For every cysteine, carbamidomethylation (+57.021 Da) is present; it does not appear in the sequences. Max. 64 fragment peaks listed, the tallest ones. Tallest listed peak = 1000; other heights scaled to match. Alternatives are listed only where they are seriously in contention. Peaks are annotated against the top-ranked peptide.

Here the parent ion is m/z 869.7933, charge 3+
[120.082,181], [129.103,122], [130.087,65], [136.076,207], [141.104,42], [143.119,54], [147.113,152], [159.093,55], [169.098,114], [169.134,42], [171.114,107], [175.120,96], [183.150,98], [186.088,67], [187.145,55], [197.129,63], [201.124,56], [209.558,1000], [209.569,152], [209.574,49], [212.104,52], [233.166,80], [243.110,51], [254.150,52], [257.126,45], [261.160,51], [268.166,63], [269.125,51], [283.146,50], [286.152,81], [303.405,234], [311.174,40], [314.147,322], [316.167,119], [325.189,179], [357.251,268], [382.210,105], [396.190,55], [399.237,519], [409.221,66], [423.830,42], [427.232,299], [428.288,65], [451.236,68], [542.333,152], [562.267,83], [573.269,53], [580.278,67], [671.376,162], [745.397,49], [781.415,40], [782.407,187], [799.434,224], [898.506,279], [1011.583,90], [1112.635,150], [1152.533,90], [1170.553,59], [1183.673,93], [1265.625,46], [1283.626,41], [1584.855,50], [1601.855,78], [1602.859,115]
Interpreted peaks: [(147.113, "y1"), (357.251, "y3"), (428.288, "y4"), (542.333, "y6"), (671.376, "y7"), (799.434, "y8"), (898.506, "y9"), (1011.583, "y10"), (1112.635, "y11"), (1183.673, "y12"), (1601.855, "y16"), (186.088, "b3"), (257.126, "b4"), (314.147, "b5"), (427.232, "b6"), (129.103, "y1-H2O"), (130.087, "y1-NH3"), (782.407, "y8-NH3"), (409.221, "b6-H2O"), (286.152, "a5"), (399.237, "a6"), (141.104, "internal PA-CO"), (143.119, "internal GI-CO"), (169.098, "internal PA"), (171.114, "internal GI"), (243.110, "internal GGAG"), (268.166, "internal GIP"), (316.167, "internal PAF"), (580.278, "internal PAFYT"), (120.082, "immonium F"), (136.076, "immonium Y"), (1602.859, "y16 isotope")]
Top hit: AGGAGIPAFYTPTGYATLVQEGGAPIK
Estimated probability: 99%
Also possible: none
Chemical formula: C120H183N29O36; Bond coverage: 15 of 26; Measured neutral mass: 2606.358 Da; Stretches of unproven order: A1-G3, P7-T11, P12-Y15, P25-I26

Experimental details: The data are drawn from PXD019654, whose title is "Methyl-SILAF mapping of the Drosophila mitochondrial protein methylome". Organism of origin: Drosophila melanogaster. Protein digestion was performed with trypsin. Ions fragmented via HCD.